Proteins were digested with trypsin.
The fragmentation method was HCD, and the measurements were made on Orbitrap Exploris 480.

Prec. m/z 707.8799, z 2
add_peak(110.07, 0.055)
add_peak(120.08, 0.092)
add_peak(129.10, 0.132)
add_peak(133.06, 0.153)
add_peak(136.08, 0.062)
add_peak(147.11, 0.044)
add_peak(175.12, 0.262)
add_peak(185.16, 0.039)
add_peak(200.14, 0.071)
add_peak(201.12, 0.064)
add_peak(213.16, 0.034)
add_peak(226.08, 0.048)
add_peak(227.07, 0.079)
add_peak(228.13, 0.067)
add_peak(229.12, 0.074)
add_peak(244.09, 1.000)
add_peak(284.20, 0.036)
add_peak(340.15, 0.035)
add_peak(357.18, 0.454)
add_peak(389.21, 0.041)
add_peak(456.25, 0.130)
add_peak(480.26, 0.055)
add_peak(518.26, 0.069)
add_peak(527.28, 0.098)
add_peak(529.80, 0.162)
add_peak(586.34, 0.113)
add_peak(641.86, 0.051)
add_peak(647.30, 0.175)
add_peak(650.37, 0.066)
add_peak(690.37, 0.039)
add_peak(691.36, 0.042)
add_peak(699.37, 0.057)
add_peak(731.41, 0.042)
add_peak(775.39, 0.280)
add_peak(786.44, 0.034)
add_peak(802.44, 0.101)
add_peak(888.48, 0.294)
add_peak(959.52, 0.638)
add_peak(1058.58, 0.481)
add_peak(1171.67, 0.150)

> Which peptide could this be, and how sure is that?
{"DQIVALKEEVDR": 0.99}

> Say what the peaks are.
mz,ion
244.09,b2
959.52,y8
1058.58,y9
357.18,b3
888.48,y7
775.39,y6
175.12,y1
647.30,y5
529.80,y9^2
1171.67,y10
456.25,b4
586.34,y10^2
527.28,b5
227.07,b2-NH3
229.12,internal-EV
518.26,y4
650.37,y11^2
201.12,internal-EV-CO
699.37,prec-NH3^2
480.26,y8^2
641.86,y11-NH3^2
226.08,b2-H2O
389.21,y3
185.16,internal-IV-CO
284.20,internal-IVA
340.15,b3-NH3
213.16,internal-IV

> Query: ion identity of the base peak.
m/z 244.09 is b2: the first 2 residues (DQ), charge 1+.